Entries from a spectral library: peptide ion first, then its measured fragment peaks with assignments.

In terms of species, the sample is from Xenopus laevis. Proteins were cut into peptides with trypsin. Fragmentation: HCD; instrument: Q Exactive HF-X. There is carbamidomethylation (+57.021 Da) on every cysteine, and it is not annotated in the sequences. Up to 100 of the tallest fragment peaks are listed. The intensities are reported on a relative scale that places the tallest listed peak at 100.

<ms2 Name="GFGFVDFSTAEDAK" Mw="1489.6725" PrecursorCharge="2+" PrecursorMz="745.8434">
<mz_values>101.071 102.055 110.072 119.086 120.081 129.055 129.103 130.065 131.259 133.043 135.081 136.076 147.113 147.670 150.058 156.077 157.909 159.092 160.443 167.082 173.128 174.160 175.119 177.102 186.087 187.071 200.140 205.097 218.150 219.149 228.134 242.113 243.134 249.127 253.470 256.145 259.144 261.124 262.118 279.149 284.139 288.085 301.114 301.639 307.144 313.151 315.128 319.140 321.131 333.176 344.157 359.175 360.156 366.163 367.176 372.151 381.191 394.158 395.170 406.214 411.163 412.197 413.179 433.173 462.220 470.260 473.197 480.261 483.182 484.167 501.193 504.205 511.266 512.360 533.255 583.242 613.313 634.305 660.317 674.359 679.324 721.337 724.342 805.402 813.339 823.409 868.406 972.459 983.430 1082.503 1207.512 1286.594</mz_values>
<intensity_values>15 15 16 9 100 9 38 11 6 10 12 17 25 6 24 7 6 16 7 9 12 16 9 73 21 27 7 51 12 9 9 8 9 16 7 9 9 7 38 11 11 6 19 72 8 9 10 14 9 14 8 8 7 7 12 24 35 13 99 8 11 36 49 8 8 13 9 10 8 11 20 9 16 7 12 8 10 14 20 23 7 22 23 8 13 18 28 35 72 52 8 18</intensity_values>
<annotation>"" "Imm-E" "" "" "Imm-F" "" "y1-H2O" "" "" "" "" "" "y1" "" "" "" "" "" "" "" "" "" "" "a2" "" "" "y2-H2O" "b2" "y2" "" "" "" "" "" "" "" "" "" "b3" "" "" "" "" "" "" "" "" "" "" "y3" "" "" "" "" "" "" "" "" "" "" "" "" "" "" "y4" "" "" "" "" "" "" "" "" "" "y5" "" "" "y6" "" "" "" "y7" "" "" "" "" "y8" "" "y9" "y10" "" "y12"</annotation>
</ms2>
ID confidence: very high, 99%

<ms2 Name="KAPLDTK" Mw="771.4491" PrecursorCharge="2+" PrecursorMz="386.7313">
<mz_values>101.108 103.155 110.072 129.102 130.086 144.193 147.113 155.118 160.544 167.055 169.097 174.303 175.119 182.129 183.113 183.149 194.128 195.190 200.139 211.144 213.356 213.368 226.043 230.150 237.369 239.094 248.160 255.144 256.044 265.086 269.486 272.172 272.186 287.165 301.646 326.171 363.187 397.208 427.217 445.229 473.443 476.269 482.969 508.275 525.303 555.312 567.841 573.323 585.979 626.349 644.362</mz_values>
<intensity_values>6 3 5 100 8 2 16 9 3 3 3 3 11 4 9 7 2 2 7 5 8 16 4 10 2 4 51 3 2 2 2 12 3 12 11 42 12 8 7 4 3 5 3 5 5 5 3 49 3 2 18</intensity_values>
<annotation>"a1" "" "" "y1-H2O" "y1-NH3" "" "y1" "" "" "" "int. AP" "" "" "b2-H2O" "b2-NH3" "int. PL-CO" "" "" "b2" "int. PL" "" "" "" "y2-H2O" "" "" "y2" "" "" "" "" "" "" "y5++" "" "int. PLD" "y3" "int. APLD" "int. PLDT" "" "" "y4" "" "b5-NH3" "b5" "y5-H2O" "" "y5" "" "b6" "y6"</annotation>
</ms2>
ID confidence: very high, 99%

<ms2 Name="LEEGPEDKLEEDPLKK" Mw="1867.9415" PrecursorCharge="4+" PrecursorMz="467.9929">
<mz_values>102.055 110.072 115.087 116.071 120.081 127.087 129.066 129.102 130.050 130.086 133.061 136.076 141.066 147.113 155.081 169.061 175.119 183.149 185.165 187.071 195.076 197.129 199.108 207.113 211.144 213.087 213.952 214.190 215.139 226.118 227.102 231.097 234.171 235.108 241.082 242.187 243.134 243.176 244.129 245.077 256.129 257.197 259.092 266.113 275.208 284.124 300.690 301.638 339.238 342.128 356.109 356.204 357.250 367.160 388.292 395.156 399.151 429.198 470.223 474.920 478.713 480.923 485.344 488.282 493.927 499.929 509.203 510.184 527.246 536.940 550.320 598.829 600.372 603.308 607.836 615.298 622.328 639.226 640.332 654.349 663.349 672.355 702.378 711.402 720.882 729.413 730.325 733.350 749.393 751.362 769.373 773.415 840.448 858.457 880.406 898.418 956.423 971.540 1009.447 1013.440</mz_values>
<intensity_values>57 8 5 4 4 19 4 100 6 14 8 23 4 32 14 6 4 7 6 5 8 10 4 14 9 15 8 4 88 7 12 18 10 10 26 8 48 49 6 5 4 5 10 10 25 7 5 7 13 11 4 6 9 4 11 5 8 5 6 8 9 34 83 6 5 10 4 6 5 7 8 4 12 13 8 7 4 4 6 4 14 11 19 4 13 18 7 5 22 10 5 9 6 20 8 6 5 12 4 7</intensity_values>
<annotation>"Imm-E" "" "" "" "" "int. GP-CO" "" "y1-H2O" "" "y1-NH3" "" "" "" "y1" "int. GP" "int. EG-H2O" "" "int. PL-CO" "" "int. EG" "" "" "int. PE-CO" "" "int. PL" "int. DP" "" "int. KL-CO" "a2" "" "int. PE" "int. EE-CO" "" "" "int. EE-H2O" "int. KL" "b2" "y4++" "int. DK" "int. ED" "" "y2-H2O" "int. EE" "int. EGP-H2O" "y2" "int. EGP" "y5++" "" "int. PLK" "int. PED" "" "y6-H2O++" "" "" "y3" "" "int. GPED" "b4" "int. PEDK" "" "" "y12+++" "y4" "" "" "y13+++" "" "" "" "" "y9++" "y10-H2O++" "y5" "" "y10++" "" "" "" "" "" "y11-H2O++" "y11++" "" "y6-H2O" "y12++" "y6" "" "" "y13++" "" "" "" "y7-H2O" "y7" "b8-H2O" "b8" "" "y8" "" ""</annotation>
</ms2>
ID confidence: very high, 99%

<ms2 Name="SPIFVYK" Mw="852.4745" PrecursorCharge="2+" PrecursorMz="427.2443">
<mz_values>101.108 102.055 119.049 120.081 127.087 129.066 129.102 130.050 130.065 130.086 136.076 139.086 141.066 143.118 147.113 147.120 155.082 156.076 157.097 157.108 159.092 167.081 173.128 175.071 175.119 181.133 183.140 183.149 185.056 185.092 197.129 203.067 211.144 213.754 215.139 219.149 225.123 226.155 233.165 235.145 235.156 243.133 244.166 247.144 255.145 260.197 261.160 263.139 272.172 275.139 276.168 278.153 279.097 280.166 283.144 283.176 292.166 298.176 301.187 301.639 306.163 310.134 310.176 315.208 329.258 335.202 358.212 360.191 360.228 366.998 374.206 375.223 379.198 383.728 388.186 392.182 409.245 410.209 417.250 429.286 442.277 445.245 448.256 457.281 495.296 521.275 526.299 538.286 544.312 556.313 576.283 592.350 611.319 620.345 651.374 668.710 669.398 724.401 766.450 800.113</mz_values>
<intensity_values>3 5 3 30 5 2 41 3 2 26 100 5 2 2 48 1 8 2 77 2 2 4 3 5 3 2 2 60 2 45 32 2 23 10 17 9 4 6 11 7 1 3 19 17 3 8 31 2 9 3 5 2 1 9 6 2 13 8 58 7 3 2 90 2 1 1 19 2 13 1 2 3 2 52 2 3 23 3 3 6 8 7 35 9 1 2 2 6 2 83 2 3 36 3 2 2 49 5 9 1</intensity_values>
<annotation>"Imm-K" "" "" "Imm-F" "" "" "y1-H2O" "" "" "y1-NH3" "Imm-Y" "" "" "" "y1" "" "" "" "a2" "" "" "b2-H2O" "" "" "" "" "" "int. PI-CO" "" "b2" "" "" "int. PI" "" "" "int. FV-CO" "" "" "int. IF-CO" "int. VY-CO" "" "" "" "int. FV" "" "" "int. IF" "int. VY" "" "" "" "" "" "b3-H2O" "" "" "y2-H2O" "b3" "" "" "" "" "y2" "" "" "y5++" "int. PIF" "" "int. IFV" "" "" "" "" "y6++" "" "" "y3" "int. FVY" "a4" "" "" "b4" "" "int. PIFV" "" "" "b5-H2O" "" "b5" "y4" "" "" "" "int. PIFVY" "" "" "y5" "" "y6" ""</annotation>
</ms2>
ID confidence: very high, 99%

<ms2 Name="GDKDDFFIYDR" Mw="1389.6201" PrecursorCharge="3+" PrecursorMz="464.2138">
<mz_values>102.055 103.054 110.072 112.087 115.087 116.016 116.070 120.081 129.102 130.065 130.086 133.043 136.076 147.112 158.092 159.091 169.133 170.060 174.160 175.119 197.128 201.123 207.113 211.107 223.063 223.155 233.165 235.108 244.129 249.160 251.149 258.124 263.101 273.119 277.153 283.140 290.146 301.632 304.160 317.128 325.642 337.164 341.145 347.147 354.095 359.027 359.154 361.025 365.159 371.239 376.665 378.127 382.089 383.170 393.154 398.166 405.208 409.721 411.165 416.179 429.088 429.258 430.207 431.087 436.182 437.214 444.170 448.218 453.209 493.206 496.130 506.222 513.194 518.291 531.203 531.269 536.282 543.238 551.285 563.245 566.247 566.293 589.329 600.370 612.259 630.269 633.249 640.276 650.278 653.298 660.260 664.367 678.272 690.379 692.408 700.375 713.360 807.333 825.340 1295.556</mz_values>
<intensity_values>2 2 7 3 3 2 3 100 20 10 3 5 33 5 5 5 4 3 3 41 3 2 8 2 2 3 6 15 2 4 3 2 3 8 2 3 8 7 2 2 9 2 2 4 2 3 2 12 15 14 6 4 2 11 25 3 6 2 16 7 2 4 2 6 5 5 6 2 53 2 2 3 4 3 7 5 5 4 4 3 2 34 4 4 3 4 2 2 2 2 3 4 15 3 3 3 5 2 6 2</intensity_values>
<annotation>"" "" "" "Imm-R-NH3" "" "" "" "Imm-F" "" "" "" "" "Imm-Y" "" "y1-NH3" "" "" "" "" "y1" "" "" "" "" "" "" "" "int. DF-CO" "int. DK" "int. IY-CO" "" "" "int. DF" "y2-NH3" "int. IY" "b3-H2O" "y2" "" "" "" "" "" "" "" "" "" "int. DKD" "" "" "" "" "int. DDF" "" "" "" "b4-H2O" "" "" "" "b4" "" "" "" "" "y3-NH3" "" "" "" "y3" "" "" "int. KDDF" "b5-H2O" "" "b5" "" "" "" "" "" "" "y4" "" "" "" "" "" "" "a6" "" "b6-H2O" "" "b6" "" "" "" "y5" "b7-H2O" "b7" ""</annotation>
</ms2>
ID confidence: very high, 99%